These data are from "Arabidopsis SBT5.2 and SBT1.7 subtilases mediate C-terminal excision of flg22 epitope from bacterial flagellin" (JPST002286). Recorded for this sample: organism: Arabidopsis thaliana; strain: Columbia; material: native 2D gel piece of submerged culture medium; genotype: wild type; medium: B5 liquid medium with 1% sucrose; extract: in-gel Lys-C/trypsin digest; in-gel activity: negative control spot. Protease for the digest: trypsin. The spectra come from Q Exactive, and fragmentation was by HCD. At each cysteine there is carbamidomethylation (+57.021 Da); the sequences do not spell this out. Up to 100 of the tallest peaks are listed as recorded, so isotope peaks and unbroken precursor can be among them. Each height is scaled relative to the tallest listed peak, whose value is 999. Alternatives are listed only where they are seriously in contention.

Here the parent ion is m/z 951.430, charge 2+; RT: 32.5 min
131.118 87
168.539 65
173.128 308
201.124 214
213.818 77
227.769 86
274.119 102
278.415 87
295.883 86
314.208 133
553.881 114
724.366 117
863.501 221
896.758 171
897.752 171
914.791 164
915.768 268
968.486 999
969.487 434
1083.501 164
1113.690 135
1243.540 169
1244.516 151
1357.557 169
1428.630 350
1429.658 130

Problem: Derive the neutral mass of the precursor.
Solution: Neutral mass: 1900.845 Da; formula: (m/z − 1.00728) × 2.

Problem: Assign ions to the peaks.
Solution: 724.37 -> y6; 968.49 -> y8 +PF; 1083.50 -> y9 +D; 1243.54 -> y10 +C; 1428.63 -> y12 +AN; 201.12 -> b2 +SI; 314.21 -> b3 +L; 173.13 -> a2; 969.49 -> y8 isotope

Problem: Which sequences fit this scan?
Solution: SILCANCDPFSSDLFR, probability 99%

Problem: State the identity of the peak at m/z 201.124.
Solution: m/z: 201.124 | Ion: b2 | Description: the first 2 residues (SI), charge 1+

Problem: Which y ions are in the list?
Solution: y6, y8, y9, y10 and y12.

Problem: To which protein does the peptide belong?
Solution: HIPL1 protein (HIPL1, Q9SSG3, Arabidopsis thaliana), residues 79 to 94; the same sequence is also encoded elsewhere (other genes: 4).

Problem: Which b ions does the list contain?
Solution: b2 and b3.